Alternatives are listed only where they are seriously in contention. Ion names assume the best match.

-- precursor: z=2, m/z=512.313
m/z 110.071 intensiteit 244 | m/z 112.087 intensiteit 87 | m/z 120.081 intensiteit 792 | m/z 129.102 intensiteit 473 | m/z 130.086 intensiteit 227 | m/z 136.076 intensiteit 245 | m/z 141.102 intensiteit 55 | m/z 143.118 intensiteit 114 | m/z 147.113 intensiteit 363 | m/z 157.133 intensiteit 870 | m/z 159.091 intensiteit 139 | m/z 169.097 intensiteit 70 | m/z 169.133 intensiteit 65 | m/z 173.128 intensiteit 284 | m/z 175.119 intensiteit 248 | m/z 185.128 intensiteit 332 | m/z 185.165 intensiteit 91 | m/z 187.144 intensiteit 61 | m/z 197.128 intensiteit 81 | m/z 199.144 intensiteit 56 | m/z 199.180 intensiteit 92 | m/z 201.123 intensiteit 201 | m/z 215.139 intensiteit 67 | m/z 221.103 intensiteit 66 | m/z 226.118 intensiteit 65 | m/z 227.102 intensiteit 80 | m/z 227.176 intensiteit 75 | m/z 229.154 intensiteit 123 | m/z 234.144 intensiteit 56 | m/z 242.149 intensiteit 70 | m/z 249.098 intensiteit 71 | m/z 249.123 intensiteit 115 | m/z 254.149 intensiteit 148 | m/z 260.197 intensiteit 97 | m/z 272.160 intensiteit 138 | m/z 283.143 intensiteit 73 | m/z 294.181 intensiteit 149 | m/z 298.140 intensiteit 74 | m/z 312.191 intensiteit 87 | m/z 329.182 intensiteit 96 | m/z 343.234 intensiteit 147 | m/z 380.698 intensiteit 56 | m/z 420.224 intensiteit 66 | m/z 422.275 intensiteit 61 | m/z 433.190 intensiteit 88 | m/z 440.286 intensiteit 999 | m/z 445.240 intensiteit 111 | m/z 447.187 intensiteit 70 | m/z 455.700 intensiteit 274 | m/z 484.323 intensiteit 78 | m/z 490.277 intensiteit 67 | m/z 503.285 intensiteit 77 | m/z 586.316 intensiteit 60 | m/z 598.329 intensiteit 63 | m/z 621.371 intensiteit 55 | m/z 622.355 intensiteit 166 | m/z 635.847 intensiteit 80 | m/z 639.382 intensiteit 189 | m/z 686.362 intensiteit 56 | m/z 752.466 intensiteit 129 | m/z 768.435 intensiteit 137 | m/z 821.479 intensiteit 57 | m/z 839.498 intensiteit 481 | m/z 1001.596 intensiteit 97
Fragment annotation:
- y1-H2O, 129.102
- y1-NH3, 130.086
- internal AP-CO, 141.102
- y1, 147.113
- a2, 157.133
- internal AP, 169.097
- internal PV-CO, 169.133
- internal LS-CO, 173.128
- b2, 185.128
- internal PV, 197.128
- internal LS, 201.123
- y2-NH3, 229.154
- internal LQ, 242.149
- b3-H2O, 254.149
- b3, 272.160
- internal PPV, 294.181
- internal SLQ, 329.182
- y3, 343.234
- y4-H2O, 422.275
- y4, 440.286
- y6-NH3, 622.355
- y6, 639.382
- y7, 752.466
- y8, 839.498
Potential peptides: {"ALSLQAPPVK": "confident, 99%"}
PTMs: none | Calculated monoisotopic mass: 1022.6124 Da | Intensity explained: 56% | Protein match: Ras GTPase-activating protein 4B (RASA4B, A0A3Q1MDD9) | Protein's organism: Bos taurus | Precursor neutral mass: 1022.611 Da | Stretches of unproven order: A1-L2, Q5-A6, P8-V9

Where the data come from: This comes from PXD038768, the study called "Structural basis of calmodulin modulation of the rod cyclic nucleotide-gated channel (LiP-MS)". Derived from Bos taurus. Conditions of this sample: material: rod outer segment membranes. Digestion enzyme: trypsin. Instrument: Orbitrap Exploris 480; fragmentation: HCD.